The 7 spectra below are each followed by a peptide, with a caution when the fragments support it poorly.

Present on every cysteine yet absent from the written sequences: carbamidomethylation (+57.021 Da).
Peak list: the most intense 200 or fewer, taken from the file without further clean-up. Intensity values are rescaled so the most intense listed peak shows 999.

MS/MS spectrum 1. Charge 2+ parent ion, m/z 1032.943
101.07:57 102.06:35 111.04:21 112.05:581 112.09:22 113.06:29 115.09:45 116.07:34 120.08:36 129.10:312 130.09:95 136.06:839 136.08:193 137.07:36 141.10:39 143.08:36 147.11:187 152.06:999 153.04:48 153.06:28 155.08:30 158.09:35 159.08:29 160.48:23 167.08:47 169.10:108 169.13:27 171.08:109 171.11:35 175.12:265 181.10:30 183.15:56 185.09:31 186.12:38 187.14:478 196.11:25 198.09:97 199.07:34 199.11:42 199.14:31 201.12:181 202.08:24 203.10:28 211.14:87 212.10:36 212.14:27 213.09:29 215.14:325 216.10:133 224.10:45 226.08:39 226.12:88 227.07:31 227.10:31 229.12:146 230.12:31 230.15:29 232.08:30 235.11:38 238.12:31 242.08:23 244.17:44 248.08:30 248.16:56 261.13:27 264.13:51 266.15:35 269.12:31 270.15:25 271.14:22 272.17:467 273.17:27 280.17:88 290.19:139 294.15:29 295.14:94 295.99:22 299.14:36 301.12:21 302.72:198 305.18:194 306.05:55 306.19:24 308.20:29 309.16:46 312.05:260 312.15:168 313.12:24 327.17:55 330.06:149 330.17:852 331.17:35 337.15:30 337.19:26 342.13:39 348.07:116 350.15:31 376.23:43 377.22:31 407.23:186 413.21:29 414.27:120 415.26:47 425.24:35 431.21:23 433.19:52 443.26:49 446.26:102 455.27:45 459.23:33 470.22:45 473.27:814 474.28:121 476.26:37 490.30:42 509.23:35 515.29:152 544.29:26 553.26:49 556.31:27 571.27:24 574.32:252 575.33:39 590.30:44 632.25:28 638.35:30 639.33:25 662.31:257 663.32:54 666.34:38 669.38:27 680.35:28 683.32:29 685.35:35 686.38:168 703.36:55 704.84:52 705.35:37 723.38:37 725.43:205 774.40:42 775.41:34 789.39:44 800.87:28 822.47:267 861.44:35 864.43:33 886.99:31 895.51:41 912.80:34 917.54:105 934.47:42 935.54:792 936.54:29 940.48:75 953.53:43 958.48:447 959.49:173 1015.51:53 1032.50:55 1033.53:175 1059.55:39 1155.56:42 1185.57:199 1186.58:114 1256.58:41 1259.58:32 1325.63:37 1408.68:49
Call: TIDLTS(ph)AGS(ph)TPSAETPAGTK
Match confidence: very weak, 35%
Other candidates: TIDLT(ph)SAGS(ph)TPSAETPAGTK, very weak, 35%; TIDLTS(ph)AGST(ph)PSAETPAGTK, very weak, 10%; TIDLT(ph)SAGST(ph)PSAETPAGTK, very weak, 10%
The site of the modification is ambiguous.
Protein match: C2H2-type domain-containing protein (NCU04423, Q7RZ51)
Residues: 737-756
Peak annotations under the best match: imm. E at 102.06 | y1-H2O at 129.10 | y1-NH3 at 130.09 | y1 at 147.11 | a2 at 187.14 | internal-AGT-H2O at 212.10 | b2 at 215.14 | internal-PAG at 226.12 | internal-AGT at 230.12 | y2-H2O at 230.15 | y2 at 248.16 | internal-TPA at 270.15 | y3 at 305.18 | y3 13C at 306.19 | b3-H2O at 312.15 | internal-TPAG at 327.17 | b3 at 330.17 | b3 13C at 331.17 | y4 at 376.23 | a4 at 415.26 | b4-H2O at 425.24 | b4 at 443.26 | y5-H2O at 455.27 | y5 at 473.27 | y5 13C at 474.28 | b5 at 544.29 | y6-H2O at 556.31 | y6 at 574.32 | y6 13C at 575.33 | y7-H2O at 685.35 | y7 at 703.36 | y8 at 774.40 | y8 13C at 775.41 | y9 at 861.44 | y10-H2O at 940.48 | y10 at 958.48 | y10 13C at 959.49 | y11 at 1059.55 | y13-H3PO4 at 1185.57 | y13-H3PO4 13C at 1186.58

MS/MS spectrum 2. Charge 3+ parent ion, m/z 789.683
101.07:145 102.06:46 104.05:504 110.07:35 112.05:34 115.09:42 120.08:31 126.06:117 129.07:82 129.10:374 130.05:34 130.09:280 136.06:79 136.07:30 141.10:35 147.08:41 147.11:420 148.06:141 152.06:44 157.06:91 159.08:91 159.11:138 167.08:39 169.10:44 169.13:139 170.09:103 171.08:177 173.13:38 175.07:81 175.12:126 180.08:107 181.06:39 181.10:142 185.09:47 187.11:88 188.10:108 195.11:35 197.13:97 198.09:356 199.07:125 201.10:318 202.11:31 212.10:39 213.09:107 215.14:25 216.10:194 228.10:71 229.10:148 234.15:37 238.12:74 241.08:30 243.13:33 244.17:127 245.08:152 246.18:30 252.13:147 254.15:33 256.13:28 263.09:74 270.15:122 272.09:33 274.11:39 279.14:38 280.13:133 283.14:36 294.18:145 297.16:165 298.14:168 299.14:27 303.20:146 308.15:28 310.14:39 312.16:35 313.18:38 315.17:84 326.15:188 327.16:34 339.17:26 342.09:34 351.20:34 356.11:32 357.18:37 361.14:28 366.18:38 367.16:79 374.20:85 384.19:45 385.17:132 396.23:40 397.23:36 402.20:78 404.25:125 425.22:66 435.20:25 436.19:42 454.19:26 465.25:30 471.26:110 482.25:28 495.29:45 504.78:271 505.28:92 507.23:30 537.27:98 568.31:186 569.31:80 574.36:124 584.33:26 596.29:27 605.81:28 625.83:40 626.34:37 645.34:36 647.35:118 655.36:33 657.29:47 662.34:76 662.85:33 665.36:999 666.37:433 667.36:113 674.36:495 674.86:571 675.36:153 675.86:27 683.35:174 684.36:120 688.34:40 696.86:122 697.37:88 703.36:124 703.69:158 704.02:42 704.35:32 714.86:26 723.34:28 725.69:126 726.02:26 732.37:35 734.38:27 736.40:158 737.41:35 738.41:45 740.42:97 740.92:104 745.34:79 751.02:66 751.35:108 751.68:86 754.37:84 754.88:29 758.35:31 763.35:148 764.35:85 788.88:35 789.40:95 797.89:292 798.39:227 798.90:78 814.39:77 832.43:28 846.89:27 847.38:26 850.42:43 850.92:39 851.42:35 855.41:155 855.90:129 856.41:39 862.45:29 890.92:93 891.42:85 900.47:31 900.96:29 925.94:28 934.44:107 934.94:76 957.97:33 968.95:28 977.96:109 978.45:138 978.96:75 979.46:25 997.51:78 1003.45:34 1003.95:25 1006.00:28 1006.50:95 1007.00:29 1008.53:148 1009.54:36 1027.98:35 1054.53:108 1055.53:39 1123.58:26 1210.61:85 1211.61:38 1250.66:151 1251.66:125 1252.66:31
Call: QSVSSADSDS(ph)LSDYRDGLTGVK
Match confidence: strong, 95%
Other candidates: nothing close
Modifications: phosphorylation on S10
Elemental formula: C93H152N27O43P
Protein match: Developmental regulator flbA (NCU08319, V5IQ27)
Residues: 452-473
Peak annotations: a1 at 101.07 | y1-H2O at 129.10 | y1-NH3 at 130.09 | imm. Y at 136.07 | y1 at 147.11 | a2 at 188.10 | b2-H2O at 198.09 | b2-NH3 at 199.07 | b2 at 216.10 | y2 at 246.18 | internal-SAD at 274.11 | b3-H2O at 297.16 | b3-NH3 at 298.14 | y3 at 303.20 | b3 at 315.17 | internal-SSAD at 361.14 | a4 at 374.20 | b4-H2O at 384.19 | b4-NH3 at 385.17 | b4 at 402.20 | y4 at 404.25 | y9^2+ at 504.78 | y9^2+ 13C at 505.28 | y6 at 574.36 | y11^2+ at 605.81 | b7-H2O at 657.29 | y12^2+ at 662.34 | y13-H3PO4^2+ at 696.86 | y13-H3PO4^2+ 13C at 697.37 | y14-H3PO4^2+ at 754.37 | y14-H3PO4^2+ 13C at 754.88 | y15-H3PO4^2+ at 797.89 | y15-H3PO4^2+ 13C at 798.39 | y15-H3PO4^2+ 13C2 at 798.90 | y15^2+ at 846.89 | y15^2+ 13C at 847.38 | y16-H3PO4^2+ at 855.41 | y16-H3PO4^2+ 13C at 855.90 | y17-H3PO4^2+ at 890.92 | y17-H3PO4^2+ 13C at 891.42 | y18-H3PO4^2+ at 934.44 | y18-H3PO4^2+ 13C at 934.94 | y19-H3PO4^2+ at 977.96 | y9 at 1008.53 | y9 13C at 1009.54 | y10 at 1123.58 | y11 at 1210.61 | y11 13C at 1211.61

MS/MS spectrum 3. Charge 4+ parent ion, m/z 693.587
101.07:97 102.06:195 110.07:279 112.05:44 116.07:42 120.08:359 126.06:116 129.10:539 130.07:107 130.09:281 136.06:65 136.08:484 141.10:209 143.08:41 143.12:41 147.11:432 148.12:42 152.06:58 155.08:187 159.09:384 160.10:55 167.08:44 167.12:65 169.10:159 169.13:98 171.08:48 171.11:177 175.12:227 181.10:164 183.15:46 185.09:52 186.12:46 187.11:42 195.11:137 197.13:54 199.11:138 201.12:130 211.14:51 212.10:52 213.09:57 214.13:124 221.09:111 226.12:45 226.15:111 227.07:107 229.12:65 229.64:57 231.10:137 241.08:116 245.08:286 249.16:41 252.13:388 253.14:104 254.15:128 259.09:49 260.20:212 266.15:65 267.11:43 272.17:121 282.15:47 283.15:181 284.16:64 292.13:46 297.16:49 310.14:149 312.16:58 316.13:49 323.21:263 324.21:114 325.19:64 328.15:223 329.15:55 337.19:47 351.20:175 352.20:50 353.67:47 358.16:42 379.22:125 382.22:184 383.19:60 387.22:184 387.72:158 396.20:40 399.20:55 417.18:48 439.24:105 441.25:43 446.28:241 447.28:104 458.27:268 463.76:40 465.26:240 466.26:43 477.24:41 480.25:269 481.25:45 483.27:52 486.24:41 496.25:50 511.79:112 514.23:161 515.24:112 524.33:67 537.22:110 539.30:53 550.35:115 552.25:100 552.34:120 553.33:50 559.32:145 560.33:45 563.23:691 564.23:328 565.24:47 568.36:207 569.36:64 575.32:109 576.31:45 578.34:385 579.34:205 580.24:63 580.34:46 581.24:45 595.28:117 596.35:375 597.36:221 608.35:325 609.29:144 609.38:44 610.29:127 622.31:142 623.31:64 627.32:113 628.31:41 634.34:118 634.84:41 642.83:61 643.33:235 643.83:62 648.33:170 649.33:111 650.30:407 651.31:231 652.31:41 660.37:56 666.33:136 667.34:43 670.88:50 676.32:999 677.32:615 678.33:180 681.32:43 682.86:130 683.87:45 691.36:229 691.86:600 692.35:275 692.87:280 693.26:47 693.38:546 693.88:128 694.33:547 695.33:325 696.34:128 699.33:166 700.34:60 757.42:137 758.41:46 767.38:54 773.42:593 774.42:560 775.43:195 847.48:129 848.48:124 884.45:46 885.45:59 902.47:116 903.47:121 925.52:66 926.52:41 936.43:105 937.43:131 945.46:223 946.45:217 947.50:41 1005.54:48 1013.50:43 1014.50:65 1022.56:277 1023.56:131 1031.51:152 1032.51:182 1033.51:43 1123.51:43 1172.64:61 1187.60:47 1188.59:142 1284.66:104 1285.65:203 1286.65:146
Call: SGKGS(ph)PPSSVSPVSMHFPPAPTTPVSR
Match confidence: very weak, 25%
Other candidates: SGKGSPPSSVS(ph)PVSMHFPPAPTTPVSR, very weak, 10%; S(ph)GKGSPPSSVSPVSMHFPPAPTTPVSR, very weak, 10%; SGKGSPPSS(ph)VSPVSMHFPPAPTTPVSR, very weak, 5%; other, weak, 50%
The site of the modification is ambiguous.
Peak annotations under the best match: imm. H at 110.07 | imm. F at 120.08 | y1 at 175.12 | y4^2+ at 229.64 | b7-H3PO4^2+ at 297.16 | y7^2+ at 379.22 | b5-H3PO4 at 399.20 | y4-NH3 at 441.25 | y4 at 458.27 | b11-H3PO4^2+ at 477.24 | b6-H3PO4 at 496.25 | y10^2+ at 511.79 | y5 at 559.32 | y5 13C at 560.33 | y11-H2O^2+ at 576.31 | y6 at 660.37 | y7 at 757.42 | b9-H3PO4 at 767.38 | y9 at 925.52 | y9 13C at 926.52 | y10-NH3 at 1005.54 | y10 at 1022.56 | y10 13C at 1023.56 | y20-NH3^2+ at 1032.51

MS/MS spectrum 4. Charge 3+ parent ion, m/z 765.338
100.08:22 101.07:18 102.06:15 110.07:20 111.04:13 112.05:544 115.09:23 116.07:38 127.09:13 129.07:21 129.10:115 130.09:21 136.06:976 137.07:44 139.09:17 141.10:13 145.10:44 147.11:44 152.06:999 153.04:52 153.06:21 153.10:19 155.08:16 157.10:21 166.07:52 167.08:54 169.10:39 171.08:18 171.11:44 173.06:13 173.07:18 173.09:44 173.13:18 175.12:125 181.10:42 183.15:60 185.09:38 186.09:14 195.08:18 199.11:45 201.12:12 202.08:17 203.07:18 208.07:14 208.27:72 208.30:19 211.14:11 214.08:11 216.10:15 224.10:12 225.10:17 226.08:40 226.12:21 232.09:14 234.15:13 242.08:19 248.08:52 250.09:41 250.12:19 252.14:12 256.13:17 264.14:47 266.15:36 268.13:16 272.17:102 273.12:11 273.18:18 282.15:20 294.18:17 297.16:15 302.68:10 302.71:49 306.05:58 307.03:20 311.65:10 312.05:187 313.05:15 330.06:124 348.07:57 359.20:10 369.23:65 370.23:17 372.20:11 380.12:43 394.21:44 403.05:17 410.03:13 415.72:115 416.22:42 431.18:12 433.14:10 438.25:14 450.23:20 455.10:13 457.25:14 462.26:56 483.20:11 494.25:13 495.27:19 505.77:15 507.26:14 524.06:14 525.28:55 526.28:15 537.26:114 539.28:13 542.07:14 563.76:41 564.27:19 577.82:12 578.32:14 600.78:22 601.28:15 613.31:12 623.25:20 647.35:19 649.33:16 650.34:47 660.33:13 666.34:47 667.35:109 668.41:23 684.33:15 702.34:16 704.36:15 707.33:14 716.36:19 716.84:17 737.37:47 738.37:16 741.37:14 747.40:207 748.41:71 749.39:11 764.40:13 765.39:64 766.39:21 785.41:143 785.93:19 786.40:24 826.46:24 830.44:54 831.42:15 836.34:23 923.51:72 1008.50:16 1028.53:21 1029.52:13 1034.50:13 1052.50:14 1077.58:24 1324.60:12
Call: ATNTGRTT(ph)PSTPTT(ph)PLSSTSR
Match confidence: very weak, 35%
Other candidates: ATNTGRTTPST(ph)PTT(ph)PLSSTSR, very weak, 15%; ATNTGRTTPS(ph)TPTT(ph)PLSSTSR, very weak, 10%; ATNT(ph)GRTTPSTPTT(ph)PLSSTSR, very weak, 10%; other, very weak, 30%
The site of the modification is ambiguous.
Peak annotations under the best match: a2 at 145.10 | b2-H2O at 155.08 | b2 at 173.09 | y1 at 175.12 | y8-H3PO4^2+ at 415.72 | y8-H3PO4^2+ 13C at 416.22 | y4 at 450.23 | y5 at 537.26 | y10^2+ at 563.76 | y10^2+ 13C at 564.27 | y6 at 650.34 | y7 at 747.40 | y7 13C at 748.41 | y8-H3PO4 at 830.44 | y10-H3PO4 at 1028.53

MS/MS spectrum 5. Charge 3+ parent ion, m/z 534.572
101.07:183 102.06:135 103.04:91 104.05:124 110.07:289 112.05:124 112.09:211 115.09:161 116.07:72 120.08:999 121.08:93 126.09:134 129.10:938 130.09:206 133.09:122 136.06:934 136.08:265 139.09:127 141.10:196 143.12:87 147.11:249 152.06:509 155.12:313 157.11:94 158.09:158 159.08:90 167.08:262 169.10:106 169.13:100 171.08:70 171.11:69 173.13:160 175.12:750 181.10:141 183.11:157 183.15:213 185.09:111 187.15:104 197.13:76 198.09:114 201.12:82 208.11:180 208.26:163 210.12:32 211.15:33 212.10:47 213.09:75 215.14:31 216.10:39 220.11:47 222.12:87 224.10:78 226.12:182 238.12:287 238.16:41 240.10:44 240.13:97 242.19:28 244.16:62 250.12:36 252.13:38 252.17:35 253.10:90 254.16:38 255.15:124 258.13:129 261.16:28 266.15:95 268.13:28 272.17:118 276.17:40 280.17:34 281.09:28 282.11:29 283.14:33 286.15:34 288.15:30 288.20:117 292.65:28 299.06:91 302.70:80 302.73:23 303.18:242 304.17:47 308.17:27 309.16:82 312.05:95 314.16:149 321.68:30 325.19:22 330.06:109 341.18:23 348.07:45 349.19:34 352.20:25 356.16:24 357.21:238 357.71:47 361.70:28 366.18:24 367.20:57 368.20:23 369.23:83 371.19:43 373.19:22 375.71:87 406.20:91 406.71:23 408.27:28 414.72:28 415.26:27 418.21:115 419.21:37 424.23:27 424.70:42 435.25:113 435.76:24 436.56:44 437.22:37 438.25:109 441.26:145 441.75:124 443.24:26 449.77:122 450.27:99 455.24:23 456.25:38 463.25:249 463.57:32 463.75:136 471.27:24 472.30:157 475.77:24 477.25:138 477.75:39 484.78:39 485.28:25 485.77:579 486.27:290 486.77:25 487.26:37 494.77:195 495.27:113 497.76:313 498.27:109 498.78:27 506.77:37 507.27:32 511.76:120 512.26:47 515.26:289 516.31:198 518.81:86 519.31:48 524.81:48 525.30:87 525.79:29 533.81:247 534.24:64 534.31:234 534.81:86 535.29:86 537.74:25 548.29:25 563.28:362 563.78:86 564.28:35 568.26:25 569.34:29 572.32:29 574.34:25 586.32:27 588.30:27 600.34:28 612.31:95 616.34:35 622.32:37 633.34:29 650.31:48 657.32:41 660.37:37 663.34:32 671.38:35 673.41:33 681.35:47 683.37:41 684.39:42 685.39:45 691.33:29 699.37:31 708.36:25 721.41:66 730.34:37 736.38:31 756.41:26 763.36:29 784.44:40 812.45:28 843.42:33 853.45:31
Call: KSVDS(ph)LS(ph)PIPDAGR
Match confidence: weak, 55%
Other candidates: KS(ph)VDSLS(ph)PIPDAGR, very weak, 30%; other, very weak, 15%
The site of the modification is ambiguous.
Protein match: GARP complex component (NCU01172, Q1K861)
Residues: 9-22
Peak annotations under the best match: imm. R-NH3 at 112.09 | y1-H2O at 157.11 | y1-NH3 at 158.09 | y1 at 175.12 | y5^2+ at 258.13 | y3-NH3 at 286.15 | y3 at 303.18 | y4 at 418.21 | y5 at 515.26 | y7-NH3 at 708.36

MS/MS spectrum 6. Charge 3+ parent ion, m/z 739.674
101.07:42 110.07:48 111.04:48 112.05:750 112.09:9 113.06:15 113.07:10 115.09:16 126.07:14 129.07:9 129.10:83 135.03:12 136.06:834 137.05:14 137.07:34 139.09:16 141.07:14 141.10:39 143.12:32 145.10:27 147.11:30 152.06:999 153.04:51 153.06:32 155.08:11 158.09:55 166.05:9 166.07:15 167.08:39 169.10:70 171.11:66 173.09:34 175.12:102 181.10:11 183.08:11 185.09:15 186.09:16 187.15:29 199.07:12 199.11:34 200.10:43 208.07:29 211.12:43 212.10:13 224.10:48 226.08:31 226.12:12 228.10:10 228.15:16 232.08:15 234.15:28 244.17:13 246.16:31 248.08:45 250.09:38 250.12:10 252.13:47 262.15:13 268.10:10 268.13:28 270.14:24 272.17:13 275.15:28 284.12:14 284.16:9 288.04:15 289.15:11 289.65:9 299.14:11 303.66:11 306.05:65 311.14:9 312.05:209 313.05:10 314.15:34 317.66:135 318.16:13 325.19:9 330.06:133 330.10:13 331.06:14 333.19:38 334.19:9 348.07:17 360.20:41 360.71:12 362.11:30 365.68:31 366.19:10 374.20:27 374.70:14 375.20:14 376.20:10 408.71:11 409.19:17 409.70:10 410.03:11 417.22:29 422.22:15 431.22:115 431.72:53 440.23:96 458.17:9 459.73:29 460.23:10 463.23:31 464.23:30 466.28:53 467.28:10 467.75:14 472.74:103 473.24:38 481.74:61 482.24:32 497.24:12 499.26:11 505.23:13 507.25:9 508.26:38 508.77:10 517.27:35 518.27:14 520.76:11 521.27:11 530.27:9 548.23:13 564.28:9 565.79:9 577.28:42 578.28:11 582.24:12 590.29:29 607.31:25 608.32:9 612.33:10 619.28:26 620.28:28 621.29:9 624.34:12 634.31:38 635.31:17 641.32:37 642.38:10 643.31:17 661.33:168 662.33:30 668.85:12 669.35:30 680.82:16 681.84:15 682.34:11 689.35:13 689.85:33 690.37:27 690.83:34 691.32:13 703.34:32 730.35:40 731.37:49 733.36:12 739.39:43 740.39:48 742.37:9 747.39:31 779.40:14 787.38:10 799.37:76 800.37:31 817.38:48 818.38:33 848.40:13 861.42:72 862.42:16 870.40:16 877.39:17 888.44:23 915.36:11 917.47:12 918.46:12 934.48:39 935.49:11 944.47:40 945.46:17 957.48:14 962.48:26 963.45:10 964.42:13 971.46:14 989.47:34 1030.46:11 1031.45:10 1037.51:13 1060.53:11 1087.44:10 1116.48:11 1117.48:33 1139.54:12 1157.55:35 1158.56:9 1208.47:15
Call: ARPDHGLNTPATASS(ph)PTSNSR
Match confidence: strong, 95%
Other candidates: nothing close
Modifications: phosphorylation on S15
Elemental formula: C86H142N31O36P
Protein match: Uncharacterized protein (NCU06853, Q1K8K2)
Residues: 106-126
Peak annotations: imm. H at 110.07 | imm. R-NH3 at 112.09 | y1-NH3 at 158.09 | y1 at 175.12 | b2-NH3 at 211.12 | b4-NH3^2+ at 212.10 | b2 at 228.15 | y2 at 262.15 | b5^2+ at 289.15 | b5^2+ 13C at 289.65 | b6^2+ at 317.66 | b6^2+ 13C at 318.16 | y7-H3PO4^2+ at 365.68 | b7^2+ at 374.20 | b7^2+ 13C at 374.70 | y3 at 376.20 | y8-H3PO4^2+ at 409.19 | y8-H3PO4^2+ 13C at 409.70 | b4-H2O at 422.22 | b8^2+ at 431.22 | b8^2+ 13C at 431.72 | b4 at 440.23 | y4 at 463.23 | b9-H2O^2+ at 472.74 | b9-H2O^2+ 13C at 473.24 | b9^2+ at 481.74 | b9^2+ 13C at 482.24 | b10-H2O^2+ at 521.27 | b10^2+ at 530.27 | b11^2+ at 565.79 | b5 at 577.28 | b12-H2O^2+ at 607.31 | b6 at 634.31 | b6 13C at 635.31 | y6-H2O at 643.31 | y6 at 661.33 | y6 13C at 662.33 | b7 at 747.39 | y8-H3PO4 at 817.38 | y8-H3PO4 13C at 818.38 | y8 at 915.36 | a9 at 934.48 | a9 13C at 935.49 | b9-H2O at 944.47 | b9-H2O 13C at 945.46 | b9 at 962.48 | y10-H3PO4 at 989.47 | y10 at 1087.44 | y12-H3PO4 at 1157.55 | y12-H3PO4 13C at 1158.56

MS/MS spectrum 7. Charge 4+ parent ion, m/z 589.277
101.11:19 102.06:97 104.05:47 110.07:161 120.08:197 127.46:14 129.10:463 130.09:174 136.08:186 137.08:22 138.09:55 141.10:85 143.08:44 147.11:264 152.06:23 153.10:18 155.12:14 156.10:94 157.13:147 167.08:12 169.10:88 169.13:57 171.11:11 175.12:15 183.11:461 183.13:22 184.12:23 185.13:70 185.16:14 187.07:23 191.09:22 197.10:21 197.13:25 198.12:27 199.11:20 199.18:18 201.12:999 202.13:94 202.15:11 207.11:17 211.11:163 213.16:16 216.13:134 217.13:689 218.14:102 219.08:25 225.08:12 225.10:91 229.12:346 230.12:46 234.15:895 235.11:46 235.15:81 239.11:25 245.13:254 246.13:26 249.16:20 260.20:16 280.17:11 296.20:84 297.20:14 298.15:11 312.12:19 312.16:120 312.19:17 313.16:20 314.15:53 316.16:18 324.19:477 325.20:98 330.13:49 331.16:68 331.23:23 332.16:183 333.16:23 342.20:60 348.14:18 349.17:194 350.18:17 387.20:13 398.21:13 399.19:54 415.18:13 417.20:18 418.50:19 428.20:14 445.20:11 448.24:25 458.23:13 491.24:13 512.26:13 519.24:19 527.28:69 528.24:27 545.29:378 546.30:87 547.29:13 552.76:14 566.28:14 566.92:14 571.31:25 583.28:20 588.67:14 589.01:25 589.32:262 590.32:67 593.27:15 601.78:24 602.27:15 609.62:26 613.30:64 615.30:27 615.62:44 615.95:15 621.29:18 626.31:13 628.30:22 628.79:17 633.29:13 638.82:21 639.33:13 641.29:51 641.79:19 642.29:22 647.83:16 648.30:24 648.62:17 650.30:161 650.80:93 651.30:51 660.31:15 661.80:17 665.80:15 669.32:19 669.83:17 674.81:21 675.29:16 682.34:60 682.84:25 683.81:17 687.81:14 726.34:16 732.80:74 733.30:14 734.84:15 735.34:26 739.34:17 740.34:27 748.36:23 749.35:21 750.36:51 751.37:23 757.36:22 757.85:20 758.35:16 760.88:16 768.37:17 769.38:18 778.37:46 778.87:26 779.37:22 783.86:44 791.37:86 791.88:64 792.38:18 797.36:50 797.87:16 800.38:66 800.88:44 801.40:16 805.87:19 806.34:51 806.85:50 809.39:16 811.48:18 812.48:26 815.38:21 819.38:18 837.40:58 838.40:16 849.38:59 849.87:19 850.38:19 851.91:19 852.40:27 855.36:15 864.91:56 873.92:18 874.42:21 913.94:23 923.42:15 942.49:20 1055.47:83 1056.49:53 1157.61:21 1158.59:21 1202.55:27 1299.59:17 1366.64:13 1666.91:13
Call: EVLAPFSMSHTNGRTT(ph)PVDSK
Match confidence: weak, 55%
Other candidates: EVLAPFSMSHTNGRT(ph)TPVDSK, very weak, 15%; EVLAPFSMSHT(ph)NGRTTPVDSK, very weak, 10%; EVLAPFSMS(ph)HTNGRTTPVDSK, very weak, 10%
The site of the modification is ambiguous.
Protein match: Phosphatidylethanolamine N-methyltransferase (chol-1, Q7SAJ6)
Residues: 942-962
Peak annotations under the best match: imm. K at 101.11 | a1 at 102.06 | imm. M at 104.05 | imm. H at 110.07 | imm. F at 120.08 | y1-H2O at 129.10 | y1-NH3 at 130.09 | internal-AP-CO at 141.10 | y1 at 147.11 | internal-LA-CO at 157.13 | internal-AP at 169.10 | internal-PV-CO at 169.13 | internal-LA at 185.13 | internal-VL-CO at 185.16 | internal-SM-CO at 191.09 | internal-SH-CO at 197.10 | internal-PV at 197.13 | a2 at 201.12 | a2 13C at 202.13 | internal-FS-CO at 207.11 | b2-H2O at 211.11 | internal-VL at 213.16 | y2-H2O at 216.13 | internal-PF-CO at 217.13 | internal-PF-CO 13C at 218.14 | internal-SM at 219.08 | internal-SH at 225.10 | b2 at 229.12 | b2 13C at 230.12 | y2 at 234.15 | internal-FS at 235.11 | y2 13C at 235.15 | internal-HT at 239.11 | internal-PF at 245.13 | internal-PF 13C at 246.13 | internal-PVD at 312.16 | internal-PVD 13C at 313.16 | internal-PFS-H2O at 314.15 | b3-H2O at 324.19 | b3-H2O 13C at 325.20 | y3-H2O at 331.16 | internal-PFS at 332.16 | internal-PFS 13C at 333.16 | b3 at 342.20 | y3 at 349.17 | y3 13C at 350.18 | internal-PVDS at 399.19 | y4 at 448.24 | y5-H2O at 527.28 | y5 at 545.29 | y5 13C at 546.30 | y11^2+ at 628.30 | y12-H3PO4^2+ at 647.83 | b18^3+ at 669.32 | y12-H2O^2+ at 687.81 | y13^2+ at 740.34 | y15-H3PO4^2+ at 800.38 | y14^2+ at 805.87 | y15^2+ at 849.38 | y15^2+ 13C at 849.87 | y15^2+ 13C2 at 850.38 | y16-H3PO4^2+ at 873.92 | y16-H3PO4^2+ 13C at 874.42 | y9-H3PO4 at 942.49 | y11-H3PO4 at 1157.61

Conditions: Source species: Neurospora crassa. The proteins underwent trypsin digestion. The peptides were measured on Q Exactive.